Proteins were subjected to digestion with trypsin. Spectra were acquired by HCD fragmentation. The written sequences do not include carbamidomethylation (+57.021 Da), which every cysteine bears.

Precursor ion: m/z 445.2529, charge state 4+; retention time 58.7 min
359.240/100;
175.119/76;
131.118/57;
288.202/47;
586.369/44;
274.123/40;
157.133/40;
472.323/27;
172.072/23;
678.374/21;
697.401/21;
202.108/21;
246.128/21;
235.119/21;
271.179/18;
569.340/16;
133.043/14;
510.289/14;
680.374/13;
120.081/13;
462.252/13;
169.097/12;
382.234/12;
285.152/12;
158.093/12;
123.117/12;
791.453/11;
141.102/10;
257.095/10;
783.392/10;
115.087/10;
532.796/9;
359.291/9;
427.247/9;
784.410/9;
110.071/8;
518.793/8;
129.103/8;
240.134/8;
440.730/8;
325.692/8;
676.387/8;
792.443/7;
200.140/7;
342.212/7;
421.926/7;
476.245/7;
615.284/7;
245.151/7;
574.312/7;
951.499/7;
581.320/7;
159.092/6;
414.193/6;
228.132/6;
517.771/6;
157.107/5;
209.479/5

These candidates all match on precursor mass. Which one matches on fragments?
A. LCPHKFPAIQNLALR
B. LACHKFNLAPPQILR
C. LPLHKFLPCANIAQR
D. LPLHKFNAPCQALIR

A, i.e. LCPHKFPAIQNLALR. The number of matched b and y ions is 11 for A, 2 for B, 1 for C and 3 for D.

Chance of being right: 99%
Annotation: 110.071 imm(H) | 120.081 imm(F) | 133.043 imm(C(cam)) | 141.102 internal PA-CO | 157.107 y1-H2O | 158.093 y1-NH3 | 169.097 internal PA | 175.119 y1 | 235.119 internal PH | 246.128 a2 | 271.179 y2-NH3 | 274.123 b2 | 288.202 y2 | 342.212 y3-NH3 | 359.240 y3 | 440.730 b7 2+ | 472.323 y4 | 476.245 b8 2+ | 532.796 b9 2+ | 569.340 y5-NH3 | 586.369 y5 | 678.374 internal PHKFPA | 697.401 y6-NH3 | 783.392 b6 | 951.499 b8